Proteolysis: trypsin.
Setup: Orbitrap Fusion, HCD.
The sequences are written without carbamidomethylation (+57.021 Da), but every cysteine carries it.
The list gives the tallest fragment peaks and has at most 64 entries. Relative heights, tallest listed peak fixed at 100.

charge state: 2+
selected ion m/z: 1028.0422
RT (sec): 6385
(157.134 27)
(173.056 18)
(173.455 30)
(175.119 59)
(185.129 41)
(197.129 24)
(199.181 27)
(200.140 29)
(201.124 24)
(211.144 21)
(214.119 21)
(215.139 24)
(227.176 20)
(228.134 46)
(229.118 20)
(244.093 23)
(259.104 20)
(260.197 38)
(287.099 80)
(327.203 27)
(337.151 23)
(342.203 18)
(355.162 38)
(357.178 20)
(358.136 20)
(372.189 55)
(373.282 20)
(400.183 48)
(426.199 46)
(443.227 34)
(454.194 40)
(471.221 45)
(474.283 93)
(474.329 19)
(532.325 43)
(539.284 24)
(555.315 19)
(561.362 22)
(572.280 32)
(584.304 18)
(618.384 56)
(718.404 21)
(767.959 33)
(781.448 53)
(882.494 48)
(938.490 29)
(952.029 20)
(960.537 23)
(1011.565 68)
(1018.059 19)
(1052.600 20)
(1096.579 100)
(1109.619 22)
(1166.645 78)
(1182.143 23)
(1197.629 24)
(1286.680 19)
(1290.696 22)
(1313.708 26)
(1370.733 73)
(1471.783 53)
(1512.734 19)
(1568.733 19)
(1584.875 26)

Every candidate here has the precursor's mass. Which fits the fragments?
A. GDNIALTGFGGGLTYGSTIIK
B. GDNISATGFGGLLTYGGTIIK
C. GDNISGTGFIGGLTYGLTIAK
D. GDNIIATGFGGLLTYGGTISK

Which one? A, GDNIALTGFGGGLTYGSTIIK. In terms of matched b and y ions, the counts are 20 for A, 6 for B, 3 for C and 11 for D.

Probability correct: 99%
Assignments: 287.099 b3; 1166.645 y12; 1370.733 y14; 618.384 y6; 372.189 a4; 1471.783 y15; 781.448 y7; 400.183 b4; 882.494 y8; 228.134 internal GGL; 471.221 b5; 454.194 b5-NH3; 260.197 y2; 443.227 a5; 1584.875 y16; 1313.708 y13; 1109.619 y11; 561.362 y5; 259.104 a3; 1052.600 y10; 373.282 y3; 555.315 y11 2+; 474.329 y4; 584.304 b6; 173.056 b2